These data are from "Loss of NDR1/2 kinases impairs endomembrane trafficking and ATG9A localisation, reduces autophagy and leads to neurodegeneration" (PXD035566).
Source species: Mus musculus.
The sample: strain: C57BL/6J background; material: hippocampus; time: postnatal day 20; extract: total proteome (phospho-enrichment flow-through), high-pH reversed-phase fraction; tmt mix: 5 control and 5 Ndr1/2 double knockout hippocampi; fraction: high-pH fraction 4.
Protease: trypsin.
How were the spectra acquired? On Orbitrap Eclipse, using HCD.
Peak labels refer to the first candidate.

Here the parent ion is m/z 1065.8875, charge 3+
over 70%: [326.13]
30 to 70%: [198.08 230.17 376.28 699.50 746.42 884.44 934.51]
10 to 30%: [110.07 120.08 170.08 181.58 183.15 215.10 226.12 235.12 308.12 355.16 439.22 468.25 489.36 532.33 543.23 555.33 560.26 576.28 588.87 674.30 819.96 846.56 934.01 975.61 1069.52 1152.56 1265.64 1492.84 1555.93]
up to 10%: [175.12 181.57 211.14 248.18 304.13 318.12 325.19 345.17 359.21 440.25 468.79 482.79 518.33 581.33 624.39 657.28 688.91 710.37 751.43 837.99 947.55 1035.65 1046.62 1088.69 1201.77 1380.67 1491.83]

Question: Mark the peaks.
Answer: 230.17: whole tag; 746.42: b12^2+; 884.44: y7; 934.51: b15^2+ M+1; 560.26: y4; 934.01: b15^2+; 1069.52: y9; 1152.56: y10-CH4SO; 543.23: y4-NH3; 555.33: b3; 120.08: imm F; 674.30: y5; 588.87: b9^2+; 1492.84: b12 M+1; 532.33: b8^2+; 819.96: b13^2+; 1265.64: y11-CH4SO; 175.12: y1; 657.28: y5-NH3; 1491.83: b12; 1380.67: y12-CH4SO; 688.91: b11^2+; 325.19: PIN internal; 624.39: b10^2+; 751.43: b5-NH3; 318.12: y2-NH3; 1046.62: b8-NH3; 947.55: b7-NH3; 482.79: b7^2+

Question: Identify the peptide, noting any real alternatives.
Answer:
  (tmt)-PIDRGPVVLAEDFLDIM(ox)GQPINPQC(cam)R (prob. 99%)

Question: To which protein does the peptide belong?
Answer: V-type proton ATPase subunit B, brain isoform (Atp6v1b2, P62814), residues 138 to 163.